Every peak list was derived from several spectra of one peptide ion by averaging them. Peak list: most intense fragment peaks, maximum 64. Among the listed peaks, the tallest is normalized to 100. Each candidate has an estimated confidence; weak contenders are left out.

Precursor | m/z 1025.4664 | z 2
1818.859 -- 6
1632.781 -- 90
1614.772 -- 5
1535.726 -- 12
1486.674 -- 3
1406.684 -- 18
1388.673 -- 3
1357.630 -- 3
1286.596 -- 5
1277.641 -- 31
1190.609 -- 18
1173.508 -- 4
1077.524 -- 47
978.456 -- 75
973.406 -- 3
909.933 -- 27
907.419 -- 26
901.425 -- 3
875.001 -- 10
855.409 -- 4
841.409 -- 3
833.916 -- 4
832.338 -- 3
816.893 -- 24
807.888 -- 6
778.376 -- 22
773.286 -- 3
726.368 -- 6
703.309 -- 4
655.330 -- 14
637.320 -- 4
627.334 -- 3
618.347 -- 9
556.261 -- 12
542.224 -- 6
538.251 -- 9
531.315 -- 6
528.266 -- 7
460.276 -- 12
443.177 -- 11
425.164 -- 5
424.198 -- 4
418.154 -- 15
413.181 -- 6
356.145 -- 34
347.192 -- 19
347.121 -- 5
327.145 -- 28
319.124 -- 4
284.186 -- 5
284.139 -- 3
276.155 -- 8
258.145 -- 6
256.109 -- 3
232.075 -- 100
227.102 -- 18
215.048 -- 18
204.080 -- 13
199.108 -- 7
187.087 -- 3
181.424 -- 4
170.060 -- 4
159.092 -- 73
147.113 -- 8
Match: AC[+57.0215]WPEESLVAEC[+57.0215]SALAEK
Reliability: confident
Calculated monoisotopic mass: 2048.9183 Da | Cleavages seen: 16 of 17 | Residues whose order the peaks leave open: A1-C2
Peak assignments:
* 147.113 = y(1)
* 159.092 = immonium W
* 199.108 = internal-PE-CO
* 204.080 = a(2)
* 227.102 = internal-PE
* 232.075 = b(2)
* 258.145 = y(2)-H2O
* 276.155 = y(2)
* 284.139 = internal-WP
* 319.124 = internal-C[+57.0215]W-CO
* 347.121 = internal-C[+57.0215]W
* 347.192 = y(3)
* 356.145 = internal-PEE
* 413.181 = internal-WPE
* 418.154 = b(3)
* 443.177 = internal-PEES
* 460.276 = y(4)
* 531.315 = y(5)
* 542.224 = internal-WPEE
* 556.261 = internal-PEESL
* 618.347 = y(6)
* 655.330 = internal-PEESLV
* 773.286 = b(6)
* 778.376 = y(7)
* 807.888 = y(15)-H2O^2
* 816.893 = y(15)^2
* 901.425 = y(16)-NH3^2
* 907.419 = y(8)
* 909.933 = y(16)^2
* 973.406 = b(8)
* 978.456 = y(9)
* 1077.524 = y(10)
* 1190.609 = y(11)
* 1277.641 = y(12)
* 1388.673 = y(13)-H2O
* 1406.684 = y(13)
* 1535.726 = y(14)
* 1614.772 = y(15)-H2O
* 1632.781 = y(15)
* 1818.859 = y(16)

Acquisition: The sample is from Escherichia coli. Note that fragmentation was by HCD.